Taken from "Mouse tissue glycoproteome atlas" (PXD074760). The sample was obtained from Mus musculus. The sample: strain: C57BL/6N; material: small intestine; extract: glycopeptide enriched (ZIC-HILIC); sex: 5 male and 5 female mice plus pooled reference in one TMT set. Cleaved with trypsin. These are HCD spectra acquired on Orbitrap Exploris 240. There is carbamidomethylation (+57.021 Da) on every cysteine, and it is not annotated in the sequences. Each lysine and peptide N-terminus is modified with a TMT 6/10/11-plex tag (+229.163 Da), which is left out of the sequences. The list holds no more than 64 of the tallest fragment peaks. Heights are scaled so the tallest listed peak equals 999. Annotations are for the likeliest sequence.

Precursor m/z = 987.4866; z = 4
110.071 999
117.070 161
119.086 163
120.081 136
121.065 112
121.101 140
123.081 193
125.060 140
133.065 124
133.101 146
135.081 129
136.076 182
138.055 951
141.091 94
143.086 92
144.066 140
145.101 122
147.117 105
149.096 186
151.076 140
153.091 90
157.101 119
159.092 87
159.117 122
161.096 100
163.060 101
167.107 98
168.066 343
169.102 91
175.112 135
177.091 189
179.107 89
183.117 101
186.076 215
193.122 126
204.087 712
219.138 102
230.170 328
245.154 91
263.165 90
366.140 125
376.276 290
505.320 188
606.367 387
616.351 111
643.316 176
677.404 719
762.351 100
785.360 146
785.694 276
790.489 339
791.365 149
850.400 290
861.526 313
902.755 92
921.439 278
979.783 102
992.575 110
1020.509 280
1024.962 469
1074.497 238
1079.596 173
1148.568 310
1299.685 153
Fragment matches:
y1+	376.276
y2+	505.320
y3+	606.367
y4+	677.404
y5+	790.489
y6+	861.526
y7+	992.575
y8+	1079.596
y10+	1299.685
b5+	850.400
b6+	921.439
b7+	1020.509
b8+	1148.568
b9++	643.316
b15++	1024.962
b16++	1074.497
b17+++	762.351
b18+++	791.365
Imm-H	110.071
Imm-Y	136.076
Imm-W	159.092
cleaved tag	230.170
Candidate peptides: {"TLCMDAVQHWGNQYDVHSLYGYSMAIATEK": 0.99}
Modified residues: only the fixed ones | Formula: C169[13C]8H266N42[15N]2O52S3 | Theoretical neutral mass: 3945.8894 Da | Bonds covered: 18 of 29 | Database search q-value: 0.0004 | Measured neutral mass: 3945.917 Da